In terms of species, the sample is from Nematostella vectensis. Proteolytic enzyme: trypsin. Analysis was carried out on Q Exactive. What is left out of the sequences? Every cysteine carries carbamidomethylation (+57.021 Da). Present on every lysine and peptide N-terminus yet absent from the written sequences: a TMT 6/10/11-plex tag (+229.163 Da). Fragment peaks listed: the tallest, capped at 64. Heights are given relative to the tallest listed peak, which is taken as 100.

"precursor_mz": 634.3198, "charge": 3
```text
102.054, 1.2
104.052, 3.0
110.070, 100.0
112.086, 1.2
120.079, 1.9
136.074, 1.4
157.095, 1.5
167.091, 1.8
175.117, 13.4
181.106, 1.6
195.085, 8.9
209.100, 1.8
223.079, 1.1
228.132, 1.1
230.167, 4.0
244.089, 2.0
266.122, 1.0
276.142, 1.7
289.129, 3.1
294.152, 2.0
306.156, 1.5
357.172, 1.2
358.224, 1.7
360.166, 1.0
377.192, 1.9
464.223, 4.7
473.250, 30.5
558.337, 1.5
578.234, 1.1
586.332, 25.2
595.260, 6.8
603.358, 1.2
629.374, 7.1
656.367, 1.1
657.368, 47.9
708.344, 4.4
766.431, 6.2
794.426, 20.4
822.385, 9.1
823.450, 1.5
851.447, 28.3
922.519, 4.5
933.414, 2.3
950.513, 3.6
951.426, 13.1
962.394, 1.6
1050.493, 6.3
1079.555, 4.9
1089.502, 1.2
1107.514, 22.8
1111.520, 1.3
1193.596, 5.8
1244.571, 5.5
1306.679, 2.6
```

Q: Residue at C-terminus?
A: Arginine (R)

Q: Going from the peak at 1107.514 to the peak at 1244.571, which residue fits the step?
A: Taking the difference yields 137.057, in agreement with histidine (H), residue mass 137.059.

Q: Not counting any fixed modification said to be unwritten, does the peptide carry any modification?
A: No modification to report.

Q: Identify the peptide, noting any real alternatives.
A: GADLAHGVENLMSAMR
How sure: very strong, 99%

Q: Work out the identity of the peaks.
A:
ion	m/z
y1	175.117
y2	306.156
y3	377.192
y4	464.223
y5	595.260
y6	708.344
y7	822.385
y8	951.426
y9	1050.493
y10	1107.514
y11	1244.571
b2	358.224
b3	473.250
b4	586.332
b5	657.368
b6	794.426
b7	851.447
b8	950.513
b9	1079.555
b10	1193.596
b11	1306.679
y2-NH3	289.129
y3-NH3	360.166
y5-NH3	578.234
y8-H2O	933.414
y10-H2O	1089.502
a4	558.337
a5	629.374
a6	766.431
a7	823.450
a8	922.519
int(GV)	157.095
int(HG-CO)	167.091
int(AH-CO)	181.106
int(HG)	195.085
int(AH)	209.100
int(NL)	228.132
int(EN)	244.089
int(AHG)	266.122
int(HGV)	294.152
int(ENL)	357.172
Imm-E	102.054
Imm-M	104.052
Imm-H	110.070
Imm-R-NH3	112.086
whole tag	230.167

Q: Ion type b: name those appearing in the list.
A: b2, b3, b4, b5, b6, b7, b8, b9, b10 and b11.